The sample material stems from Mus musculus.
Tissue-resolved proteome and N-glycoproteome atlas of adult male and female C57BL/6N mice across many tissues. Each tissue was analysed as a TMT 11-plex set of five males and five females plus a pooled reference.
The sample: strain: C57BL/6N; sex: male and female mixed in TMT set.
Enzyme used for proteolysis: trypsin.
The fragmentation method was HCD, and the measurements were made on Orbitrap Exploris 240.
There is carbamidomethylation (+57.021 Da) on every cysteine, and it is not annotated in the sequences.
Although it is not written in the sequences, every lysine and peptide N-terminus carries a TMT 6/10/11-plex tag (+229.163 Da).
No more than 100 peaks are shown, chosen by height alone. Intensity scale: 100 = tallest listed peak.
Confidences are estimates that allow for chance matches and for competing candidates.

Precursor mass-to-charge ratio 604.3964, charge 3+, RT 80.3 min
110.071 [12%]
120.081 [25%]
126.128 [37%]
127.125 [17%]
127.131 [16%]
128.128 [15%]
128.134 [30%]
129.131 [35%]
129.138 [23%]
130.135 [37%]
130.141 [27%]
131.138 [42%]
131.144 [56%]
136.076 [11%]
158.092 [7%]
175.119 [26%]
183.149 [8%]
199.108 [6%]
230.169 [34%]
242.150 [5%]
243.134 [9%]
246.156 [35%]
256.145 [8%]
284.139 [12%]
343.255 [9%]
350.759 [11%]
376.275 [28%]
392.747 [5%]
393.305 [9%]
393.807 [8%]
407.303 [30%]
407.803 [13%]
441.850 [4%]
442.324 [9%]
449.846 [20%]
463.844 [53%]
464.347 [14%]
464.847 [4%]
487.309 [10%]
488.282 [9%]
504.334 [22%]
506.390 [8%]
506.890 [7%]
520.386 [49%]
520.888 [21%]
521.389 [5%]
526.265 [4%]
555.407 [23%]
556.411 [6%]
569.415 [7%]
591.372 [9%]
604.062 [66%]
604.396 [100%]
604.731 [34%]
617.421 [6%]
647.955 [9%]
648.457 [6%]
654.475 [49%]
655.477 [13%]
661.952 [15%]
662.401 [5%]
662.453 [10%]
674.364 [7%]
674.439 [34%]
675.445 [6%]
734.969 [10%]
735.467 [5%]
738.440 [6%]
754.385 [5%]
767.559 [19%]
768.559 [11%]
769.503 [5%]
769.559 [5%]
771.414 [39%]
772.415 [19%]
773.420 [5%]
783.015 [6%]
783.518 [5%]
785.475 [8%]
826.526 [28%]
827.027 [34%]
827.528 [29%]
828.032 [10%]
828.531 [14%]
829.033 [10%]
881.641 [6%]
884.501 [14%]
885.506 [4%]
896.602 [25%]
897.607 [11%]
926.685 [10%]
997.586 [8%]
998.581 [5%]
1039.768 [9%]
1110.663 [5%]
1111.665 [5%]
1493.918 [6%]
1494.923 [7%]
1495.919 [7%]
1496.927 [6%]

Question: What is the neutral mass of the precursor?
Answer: Using (m/z − 1.00728) × 3, the mass is 1810.167 Da.

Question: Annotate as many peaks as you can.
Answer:
376.275: y1 +K
504.334: y2 +Q
617.421: y3 +L
674.439: y4 +G
442.324: b2 +VL
555.407: b3 +L
654.475: b4 +V
767.559: b5 +L
896.602: b6 +E
487.309: y2-NH3
785.475: y5-NH3
604.396: precursor+++
230.169: whole tag
126.128: reporter
127.125: reporter
127.131: reporter
128.128: reporter
128.134: reporter
129.131: reporter
129.138: reporter
130.135: reporter
130.141: reporter
131.138: reporter
131.144: reporter
556.411: b3 isotope
604.731: precursor+++ isotope
655.477: b4 isotope
675.445: y4 isotope
768.559: b5 isotope
769.559: b5 2nd isotope
897.607: b6 isotope

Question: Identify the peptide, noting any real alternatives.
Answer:
* VLLVLELQGLQK	secure
Looks chimeric with: LKLLLPWLEAR (3+, m/z 604.06): y1 175.119, y2 246.156, y4 488.282, y5 674.364, y6 771.414, y7 884.501, b4 926.685, y8 997.586, b5 1039.768, y9 1110.663